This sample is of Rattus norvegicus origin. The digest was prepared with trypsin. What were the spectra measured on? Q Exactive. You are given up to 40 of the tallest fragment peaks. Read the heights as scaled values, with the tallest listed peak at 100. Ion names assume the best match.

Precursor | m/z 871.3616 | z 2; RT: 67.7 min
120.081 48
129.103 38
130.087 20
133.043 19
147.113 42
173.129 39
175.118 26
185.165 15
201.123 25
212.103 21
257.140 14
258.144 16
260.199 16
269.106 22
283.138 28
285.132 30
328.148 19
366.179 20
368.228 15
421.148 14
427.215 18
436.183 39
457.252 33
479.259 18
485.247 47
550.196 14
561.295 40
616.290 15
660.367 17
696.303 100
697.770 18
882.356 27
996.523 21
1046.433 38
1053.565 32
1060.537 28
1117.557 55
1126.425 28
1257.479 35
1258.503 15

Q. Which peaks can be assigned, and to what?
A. y(1) 147.113, y(3) 436.183, y(5) 696.303, y(7) 882.356, y(9) 1126.425, y(10) 1257.479, y(11)(2+) 697.770, b(2) 201.123, b(4) 485.247, b(5) 616.290, b(9) 1046.433, y(1)-H2O 129.103, y(1)-NH3 130.087, y(2)-H2O 258.144, a(2) 173.129, a(4) 457.252, internal FH-CO 257.140, internal HM 269.106, internal FH 285.132, internal EPYC(+57.02) 550.196, immonium F 120.081, immonium C(cam) 133.043

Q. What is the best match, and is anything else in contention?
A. SLFHMEDGEPYC(+57.02)EK
Assignment confidence: 99%
Close rivals: none

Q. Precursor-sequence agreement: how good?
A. theoretical_mz=871.3635; error=-2.1 ppm.

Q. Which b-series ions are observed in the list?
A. b2, b4, b5 and b9.

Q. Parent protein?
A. LIM domain binding 3 (Ldb3, A0A096MJ01), residues 690 to 703; number of other genes with the same peptide: 1.

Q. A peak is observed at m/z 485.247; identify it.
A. The m/z 485.247 peak is b(4), meaning the first 4 residues (SLFH), charge 1+.